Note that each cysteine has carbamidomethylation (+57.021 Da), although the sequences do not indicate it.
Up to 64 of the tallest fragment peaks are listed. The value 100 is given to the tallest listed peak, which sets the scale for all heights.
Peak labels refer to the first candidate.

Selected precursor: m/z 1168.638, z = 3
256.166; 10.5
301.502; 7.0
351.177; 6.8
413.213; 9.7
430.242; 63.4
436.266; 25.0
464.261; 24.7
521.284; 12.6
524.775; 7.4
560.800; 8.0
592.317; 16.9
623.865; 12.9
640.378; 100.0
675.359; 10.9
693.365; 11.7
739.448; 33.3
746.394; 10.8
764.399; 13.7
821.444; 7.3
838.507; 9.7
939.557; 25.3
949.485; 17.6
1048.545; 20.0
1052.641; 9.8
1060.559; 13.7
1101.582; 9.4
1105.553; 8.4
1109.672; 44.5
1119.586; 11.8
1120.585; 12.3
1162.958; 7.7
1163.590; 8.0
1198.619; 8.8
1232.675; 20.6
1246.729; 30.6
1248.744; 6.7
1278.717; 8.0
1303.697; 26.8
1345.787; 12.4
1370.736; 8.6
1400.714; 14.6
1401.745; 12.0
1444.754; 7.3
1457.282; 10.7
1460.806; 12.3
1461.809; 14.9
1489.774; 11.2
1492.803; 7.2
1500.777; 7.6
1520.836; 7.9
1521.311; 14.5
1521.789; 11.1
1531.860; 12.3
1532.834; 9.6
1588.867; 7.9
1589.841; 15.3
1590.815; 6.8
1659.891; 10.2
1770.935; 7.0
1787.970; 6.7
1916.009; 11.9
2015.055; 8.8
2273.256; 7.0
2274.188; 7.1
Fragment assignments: 430.242 (y4); 640.378 (y6); 739.448 (y7); 838.507 (y8); 939.557 (y9); 1052.641 (y10); 1109.672 (y11); 1246.729 (y12); 623.865 (y12^2); 1345.787 (y13); 1460.806 (y14); 1531.860 (y15); 1659.891 (y16); 1787.970 (y17); 1916.009 (y18); 1370.736 (y26^2); 1520.836 (y30^2); 256.166 (b3); 464.261 (b5); 521.284 (b6); 592.317 (b7); 693.365 (b8); 764.399 (b9); 949.485 (b11); 1048.545 (b12); 524.775 (b12^2); 1119.586 (b13); 1232.675 (b14); 1303.697 (b15); 1489.774 (b16); 1588.867 (b17); 413.213 (y4-NH3); 821.444 (y16-H2O^2); 1770.935 (y17-NH3); 675.359 (b8-H2O); 746.394 (b9-H2O); 1101.582 (b13-H2O); 1120.585 (b23-H2O^2); 436.266 (a5); 1162.958 (parent-NH3^3); 351.177 (int AAAH); 1461.809 (y14+i)
Ranking:
1. IAAAHGATAGQVALAWVQQQADVHGLTVVPIPGTR (prob. 99%)
Mods: none | Molecular formula: C156H251N47O45 | Bonds covered: 26 of 34 | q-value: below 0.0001 | Measured neutral mass: 3502.892 Da

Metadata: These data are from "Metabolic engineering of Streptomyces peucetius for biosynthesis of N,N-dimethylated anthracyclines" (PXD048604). Organism: Streptomyces peucetius subsp. caesius. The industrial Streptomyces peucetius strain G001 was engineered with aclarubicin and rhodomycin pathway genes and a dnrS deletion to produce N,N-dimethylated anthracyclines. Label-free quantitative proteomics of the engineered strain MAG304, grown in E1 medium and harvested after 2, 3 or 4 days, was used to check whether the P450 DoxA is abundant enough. The sample was digested using trypsin. How were the spectra acquired? On Q Exactive HF, using HCD.